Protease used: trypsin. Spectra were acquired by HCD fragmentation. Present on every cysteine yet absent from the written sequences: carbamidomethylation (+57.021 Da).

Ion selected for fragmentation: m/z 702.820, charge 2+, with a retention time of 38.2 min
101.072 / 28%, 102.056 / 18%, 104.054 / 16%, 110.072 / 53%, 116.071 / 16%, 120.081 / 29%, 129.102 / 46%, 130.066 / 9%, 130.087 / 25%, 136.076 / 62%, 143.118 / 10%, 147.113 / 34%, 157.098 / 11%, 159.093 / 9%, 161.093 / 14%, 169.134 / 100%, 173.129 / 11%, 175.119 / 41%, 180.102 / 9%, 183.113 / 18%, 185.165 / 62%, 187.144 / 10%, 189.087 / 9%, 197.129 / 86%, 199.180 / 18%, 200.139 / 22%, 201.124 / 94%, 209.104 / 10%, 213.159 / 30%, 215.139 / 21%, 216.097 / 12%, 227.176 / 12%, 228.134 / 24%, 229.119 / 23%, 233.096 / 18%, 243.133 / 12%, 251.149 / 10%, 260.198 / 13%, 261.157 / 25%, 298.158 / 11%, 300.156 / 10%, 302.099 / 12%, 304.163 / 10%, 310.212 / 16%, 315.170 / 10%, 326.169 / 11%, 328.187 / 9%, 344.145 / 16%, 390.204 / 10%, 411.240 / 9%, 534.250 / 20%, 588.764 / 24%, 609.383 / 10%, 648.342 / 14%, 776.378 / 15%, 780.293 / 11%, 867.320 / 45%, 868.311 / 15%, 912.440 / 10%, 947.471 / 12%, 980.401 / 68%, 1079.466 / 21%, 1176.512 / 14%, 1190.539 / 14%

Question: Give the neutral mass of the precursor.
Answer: M = (m/z − 1.00728) × 2 = 1403.625 Da.

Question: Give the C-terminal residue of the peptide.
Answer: K (lysine).

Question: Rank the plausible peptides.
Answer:
- DIPVLSDCDNEK [near certain]

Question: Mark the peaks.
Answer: imm(E) = 102.056, y1-18 = 129.102, y1-17 = 130.087, y1 = 147.113, a2 = 201.124, b2 = 229.119, internal-IPV = 310.212, b3 = 326.169, y3 = 390.204, y10(2+) = 588.764, y6 = 780.293, y7 = 867.320, y8 = 980.401, y9 = 1079.466, y10 = 1176.512

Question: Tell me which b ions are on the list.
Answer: b2 and b3.

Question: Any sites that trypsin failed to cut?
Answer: None.